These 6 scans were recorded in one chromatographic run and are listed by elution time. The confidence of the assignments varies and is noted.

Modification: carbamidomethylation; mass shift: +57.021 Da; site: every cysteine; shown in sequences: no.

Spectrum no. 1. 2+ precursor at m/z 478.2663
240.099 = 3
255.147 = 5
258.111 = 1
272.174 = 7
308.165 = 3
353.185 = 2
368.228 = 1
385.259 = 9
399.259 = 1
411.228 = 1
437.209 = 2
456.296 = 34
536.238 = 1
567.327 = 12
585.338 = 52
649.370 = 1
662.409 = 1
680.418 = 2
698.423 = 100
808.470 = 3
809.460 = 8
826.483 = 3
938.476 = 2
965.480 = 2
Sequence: EQIEPALR, 65%; alternatively EQEIPALR, 10%
These differ by one swap of neighbours.
Labelled peaks (top candidate):
240.099  b2-H2O
258.111  b2
353.185  b3-H2O
411.228  int(IEPA)
456.296  y4
567.327  y5-H2O
585.338  y5
680.418  y6-H2O
698.423  y6
808.470  y7-H2O
809.460  y7-NH3
826.483  y7

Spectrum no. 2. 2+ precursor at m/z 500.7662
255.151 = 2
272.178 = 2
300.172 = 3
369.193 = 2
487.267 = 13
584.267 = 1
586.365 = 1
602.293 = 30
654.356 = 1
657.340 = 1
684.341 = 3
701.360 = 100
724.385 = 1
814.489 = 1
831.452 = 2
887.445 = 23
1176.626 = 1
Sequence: LWVDTNPR, 99%
Calculated monoisotopic mass: 999.5138 Da | Backbone bonds with an ion: 4 of 7
Labelled peaks:
255.151  y2-NH3
272.178  a2
300.172  b2
369.193  y3-NH3
487.267  y4
602.293  y5
684.341  y6-NH3
701.360  y6
887.445  y7

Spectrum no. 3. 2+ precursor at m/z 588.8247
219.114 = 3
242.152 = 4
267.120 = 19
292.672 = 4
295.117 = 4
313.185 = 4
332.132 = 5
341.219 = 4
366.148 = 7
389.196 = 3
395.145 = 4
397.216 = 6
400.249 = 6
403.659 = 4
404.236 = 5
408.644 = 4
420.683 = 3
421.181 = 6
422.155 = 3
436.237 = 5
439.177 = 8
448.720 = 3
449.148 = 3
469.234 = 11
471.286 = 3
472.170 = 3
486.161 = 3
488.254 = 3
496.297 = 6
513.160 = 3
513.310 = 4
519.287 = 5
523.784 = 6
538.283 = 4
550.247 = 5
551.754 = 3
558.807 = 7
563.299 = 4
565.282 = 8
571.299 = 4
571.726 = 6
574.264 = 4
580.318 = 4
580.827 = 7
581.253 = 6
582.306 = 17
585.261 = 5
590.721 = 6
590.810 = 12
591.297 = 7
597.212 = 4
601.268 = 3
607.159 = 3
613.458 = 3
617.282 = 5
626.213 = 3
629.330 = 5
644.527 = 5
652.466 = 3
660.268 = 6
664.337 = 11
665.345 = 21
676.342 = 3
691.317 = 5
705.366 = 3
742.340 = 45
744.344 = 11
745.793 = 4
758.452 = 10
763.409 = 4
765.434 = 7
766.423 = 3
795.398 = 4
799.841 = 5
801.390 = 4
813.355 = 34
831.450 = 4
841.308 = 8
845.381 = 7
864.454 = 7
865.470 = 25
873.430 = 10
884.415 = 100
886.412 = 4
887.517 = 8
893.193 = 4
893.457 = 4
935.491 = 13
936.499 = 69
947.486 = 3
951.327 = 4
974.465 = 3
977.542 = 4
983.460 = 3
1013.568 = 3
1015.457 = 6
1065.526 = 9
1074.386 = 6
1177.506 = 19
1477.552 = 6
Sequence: LQATVVEGFGR, 90%
Calculated monoisotopic mass: 1175.6299 Da | Backbone bonds with an ion: 6 of 10 | Protein: riboflavin kinase (AM587_10012853, W2HYD6) | Location: 12-22
Labelled peaks:
242.152  b2
313.185  b3
397.216  b4-NH3
436.237  y4
513.310  b5
565.282  y5
580.318  precursor-NH3++
664.337  y6
763.409  y7
864.454  y8
935.491  y9
Probable second peptide in the scan: YMAACLMYR (2+, m/z 589.76): b3 366.148, y4 582.306, b5 597.212, y5 742.340, y7 884.415, y8 1015.457

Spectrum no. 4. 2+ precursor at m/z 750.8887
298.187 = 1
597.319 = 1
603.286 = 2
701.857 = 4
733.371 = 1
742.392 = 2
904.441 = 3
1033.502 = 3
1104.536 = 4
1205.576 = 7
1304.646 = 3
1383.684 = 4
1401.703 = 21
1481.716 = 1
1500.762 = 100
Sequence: VPVTAEEEMALSPK, 90%
Calculated monoisotopic mass: 1499.7541 Da | Backbone bonds with an ion: 6 of 13
Labelled peaks:
597.319  b6
603.286  y11++
904.441  y8
1033.502  y9
1104.536  y10
1205.576  y11
1304.646  y12
1383.684  y13-H2O
1401.703  y13
1500.762  precursor

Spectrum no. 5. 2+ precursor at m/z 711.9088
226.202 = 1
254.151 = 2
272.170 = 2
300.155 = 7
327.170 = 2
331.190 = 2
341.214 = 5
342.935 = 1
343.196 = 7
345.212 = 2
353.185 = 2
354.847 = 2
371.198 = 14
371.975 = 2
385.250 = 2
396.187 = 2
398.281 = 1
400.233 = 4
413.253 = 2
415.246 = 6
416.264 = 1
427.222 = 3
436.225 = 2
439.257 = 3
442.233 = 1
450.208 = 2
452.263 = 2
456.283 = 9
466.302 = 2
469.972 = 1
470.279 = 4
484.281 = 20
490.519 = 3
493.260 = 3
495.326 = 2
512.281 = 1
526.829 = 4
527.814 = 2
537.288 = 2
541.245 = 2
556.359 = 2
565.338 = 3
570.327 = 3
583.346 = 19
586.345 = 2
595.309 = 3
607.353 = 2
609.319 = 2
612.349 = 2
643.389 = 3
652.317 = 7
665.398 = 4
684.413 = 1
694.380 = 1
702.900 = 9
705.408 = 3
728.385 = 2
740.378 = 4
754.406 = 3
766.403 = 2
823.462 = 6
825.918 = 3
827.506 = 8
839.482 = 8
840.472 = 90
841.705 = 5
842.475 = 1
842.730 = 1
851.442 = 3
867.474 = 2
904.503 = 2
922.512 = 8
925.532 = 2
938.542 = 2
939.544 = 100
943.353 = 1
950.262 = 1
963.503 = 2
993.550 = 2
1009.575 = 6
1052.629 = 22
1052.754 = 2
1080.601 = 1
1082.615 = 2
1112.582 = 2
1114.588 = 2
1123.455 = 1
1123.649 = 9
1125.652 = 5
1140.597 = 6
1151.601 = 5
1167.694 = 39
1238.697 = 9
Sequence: ALDAIVQQVAAAPR, 99%
Calculated monoisotopic mass: 1421.7991 Da | Backbone bonds with an ion: 10 of 13
Labelled peaks:
272.170  y2
300.155  b3
353.185  b4-H2O
371.198  b4
456.283  a5
470.279  y9++
484.281  b5
565.338  b6-H2O
583.346  b6
694.380  b7-NH3
702.900  precursor-H2O++
823.462  y8-NH3
839.482  b8
840.472  y8
922.512  y9-NH3
938.542  b9
939.544  y9
1009.575  b10
1052.629  y10
1080.601  b11
1123.649  y11
1238.697  y12

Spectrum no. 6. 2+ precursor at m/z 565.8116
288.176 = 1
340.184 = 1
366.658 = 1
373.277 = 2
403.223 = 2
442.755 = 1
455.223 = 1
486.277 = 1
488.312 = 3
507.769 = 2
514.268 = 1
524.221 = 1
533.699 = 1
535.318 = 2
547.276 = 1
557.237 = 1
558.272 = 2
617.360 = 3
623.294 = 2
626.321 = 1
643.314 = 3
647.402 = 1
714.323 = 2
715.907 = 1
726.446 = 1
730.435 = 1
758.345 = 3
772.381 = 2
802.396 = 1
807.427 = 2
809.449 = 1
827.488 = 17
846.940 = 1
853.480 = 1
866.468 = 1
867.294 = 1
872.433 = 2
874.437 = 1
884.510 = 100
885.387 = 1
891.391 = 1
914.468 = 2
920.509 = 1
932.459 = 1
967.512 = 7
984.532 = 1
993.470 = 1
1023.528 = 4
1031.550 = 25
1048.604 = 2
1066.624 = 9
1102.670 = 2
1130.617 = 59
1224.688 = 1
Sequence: VM[+15.9949]GPLEDILK, 99%
Calculated monoisotopic mass: 1129.6053 Da | Backbone bonds with an ion: 7 of 9
Labelled peaks:
373.277  y3
442.755  y8++
486.277  a5
488.312  y4
507.769  y9-NH3++
514.268  b5
617.360  y5
643.314  b6
730.435  y6
758.345  b7
807.427  b8-CH4SO
827.488  y7
884.510  y8
920.509  b9-CH4SO
1031.550  y9
1130.617  precursor

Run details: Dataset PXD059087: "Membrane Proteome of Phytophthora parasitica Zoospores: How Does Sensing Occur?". The sample was sourced from Phytophthora nicotianae. Conditions of this sample: material: zoospore flagella membrane fraction; time: zoospore stage; medium: V8 liquid medium, then 2% water agar for 7 days, zoospores released in water; extract: membrane-enriched (Mem-PER), SDS-PAGE gel band in-gel tryptic digest. Enzyme: trypsin. Spectra were acquired on timsTOF Pro.